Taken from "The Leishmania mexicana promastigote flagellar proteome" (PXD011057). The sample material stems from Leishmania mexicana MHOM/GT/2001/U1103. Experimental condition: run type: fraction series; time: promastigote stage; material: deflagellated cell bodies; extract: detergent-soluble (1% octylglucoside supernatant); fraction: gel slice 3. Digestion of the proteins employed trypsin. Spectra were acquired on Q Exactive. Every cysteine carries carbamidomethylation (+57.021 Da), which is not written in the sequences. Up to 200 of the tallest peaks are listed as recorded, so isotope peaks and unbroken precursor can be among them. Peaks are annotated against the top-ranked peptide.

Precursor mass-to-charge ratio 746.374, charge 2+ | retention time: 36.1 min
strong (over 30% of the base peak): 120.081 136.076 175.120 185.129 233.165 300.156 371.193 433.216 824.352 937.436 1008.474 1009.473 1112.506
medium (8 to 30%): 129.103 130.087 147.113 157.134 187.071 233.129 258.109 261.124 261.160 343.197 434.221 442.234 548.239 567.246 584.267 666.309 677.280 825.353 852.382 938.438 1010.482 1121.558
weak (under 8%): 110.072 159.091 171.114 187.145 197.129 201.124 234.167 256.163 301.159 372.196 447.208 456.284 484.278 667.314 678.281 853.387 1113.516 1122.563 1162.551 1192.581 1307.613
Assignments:
m/z 120.081: immonium F
m/z 157.134: a2
m/z 175.120: y1
m/z 185.129: b2
m/z 187.071: internal-AD
m/z 233.165: internal-IF-CO
m/z 234.167: internal-IF-CO iso1
m/z 256.163: internal-AIA
m/z 258.109: internal-ADA
m/z 261.160: internal-IF
m/z 300.156: b3
m/z 301.159: b3 iso1
m/z 343.197: a4
m/z 371.193: b4
m/z 372.196: b4 iso1
m/z 433.216: y4
m/z 434.221: y4 iso1
m/z 456.284: a5
m/z 484.278: b5
m/z 548.239: y5
m/z 677.280: y6
m/z 678.281: y6 iso1
m/z 824.352: y7
m/z 825.353: y7 iso1
m/z 937.436: y8
m/z 938.438: y8 iso1
m/z 1008.474: y9
m/z 1009.473: y9 iso1
m/z 1010.482: y9 iso2
m/z 1121.558: y10
m/z 1122.563: y10 iso1
m/z 1192.581: y11
m/z 1307.613: y12
Best match: LADAIAIFEDGNSR
Est. probability: 0.99
Also possible: n/a
Modifications: none | Monoisotopic mass: 1490.7365 Da | Intensity explained: 78% | From protein: Uncharacterized protein (LMXM_15_0780, E9AQ76) | Precursor neutral mass: 1490.733 Da | Order not fixed by the main ion series: L1-A2, G11-S13